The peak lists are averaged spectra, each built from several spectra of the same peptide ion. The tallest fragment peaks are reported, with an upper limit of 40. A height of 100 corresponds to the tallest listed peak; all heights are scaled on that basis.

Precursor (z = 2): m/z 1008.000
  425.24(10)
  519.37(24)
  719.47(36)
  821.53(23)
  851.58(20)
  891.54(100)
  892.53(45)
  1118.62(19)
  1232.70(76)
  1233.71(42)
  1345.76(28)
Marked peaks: y5 (519.37), y7 (719.47), y9 (891.54), y11 (1118.62), y12 (1232.70), y13 (1345.76), y9 13C (892.53), y12 13C (1233.71)
Proposed peptide: INSPEEINQVATISAN[+0.9840]GEK
Reliability: 90%
Mods: deamidation on N16 | Formula: C84H139N23O34 | Calculated mass: 2013.9855 Da | Explained intensity: 88% | Residues whose order the peaks leave open: I1-E6, Q9-V10, A11-T12, I13-S14, A15-K19

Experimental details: Organism(s): Zea mays. Fragmentation = HCD. Low-resolution MS/MS; allow 0.5 m/z on fragment masses.